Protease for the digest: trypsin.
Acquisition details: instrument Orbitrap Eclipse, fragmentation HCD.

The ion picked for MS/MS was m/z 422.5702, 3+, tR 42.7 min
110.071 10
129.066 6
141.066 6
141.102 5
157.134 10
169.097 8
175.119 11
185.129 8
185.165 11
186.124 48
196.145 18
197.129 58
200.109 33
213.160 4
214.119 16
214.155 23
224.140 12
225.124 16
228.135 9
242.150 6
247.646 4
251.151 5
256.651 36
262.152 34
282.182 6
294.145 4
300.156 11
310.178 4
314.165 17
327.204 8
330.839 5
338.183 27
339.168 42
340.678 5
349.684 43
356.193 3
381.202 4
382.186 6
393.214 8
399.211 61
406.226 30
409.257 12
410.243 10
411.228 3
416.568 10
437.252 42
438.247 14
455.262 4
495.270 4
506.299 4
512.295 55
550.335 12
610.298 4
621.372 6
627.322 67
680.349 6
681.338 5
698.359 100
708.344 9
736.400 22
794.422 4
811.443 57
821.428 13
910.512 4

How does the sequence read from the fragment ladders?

For precursor m/z 422.5702 and charge 3+: neutral mass 1264.689 Da.

Here is the y series, read from the C-terminus and starting from water plus a proton (19.018):
y1 175.119: +156.101 = R
y2 262.152: +87.033 = S
y3 399.211: +137.059 = H
y4 512.295: +113.084 = L/I
y5 627.322: +115.027 = D
y6 698.359: +71.037 = A
y7 811.443: +113.084 = L/I
y8 910.512: +99.069 = V
The gap from the last y ion to the whole peptide (MH+) is 355.18, which corresponds to a gap that this step does not resolve

b series from the N-terminal end, starting value H+ (1.007):
b2 242.150: +241.143 = a gap, perhaps L/I + Q
b3 356.193: +114.043 = N
b4 455.262: +99.069 = V

The steps fix [241.143]NVLADLHSR, where a mass stands for residues that they leave open. I and L are not distinguished.

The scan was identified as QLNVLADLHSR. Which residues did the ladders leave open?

QL accounts for the 241.143 gap (calc. 241.143).
Whole peptide: calculated 1264.689 Da, measured 1264.689.

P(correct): 0.99
Matched peaks: {"Imm-H": 110.071, "LA-CO internal": 157.134, "y1": 175.119, "LA internal": 185.129, "VL-CO internal": 185.165, "NV-CO internal": 186.124, "y3++": 200.109, "VL internal": 213.160, "NV internal": 214.119, "a2": 214.155, "b2-H2O": 224.140, "b2-NH3": 225.124, "LN internal": 228.135, "b2": 242.150, "y4-H2O++": 247.646, "LH internal": 251.151, "y4++": 256.651, "y2": 262.152, "LAD internal": 300.156, "y5++": 314.165, "LNV internal": 327.204, "b3-H2O": 338.183, "b3-NH3": 339.168, "y6-H2O++": 340.678, "y6++": 349.684, "b3": 356.193, "y3-H2O": 381.202, "y3-NH3": 382.186, "y3": 399.211, "y7++": 406.226, "prec-H2O+++": 416.568, "b4-H2O": 437.252, "b4": 455.262, "y4-NH3": 495.270, "y4": 512.295, "b5-H2O": 550.335, "y5-NH3": 610.298, "b6-H2O": 621.372, "y5": 627.322, "y6-H2O": 680.349, "y6-NH3": 681.338, "y6": 698.359, "b7-H2O": 736.400, "y7-NH3": 794.422, "y7": 811.443, "y8": 910.512}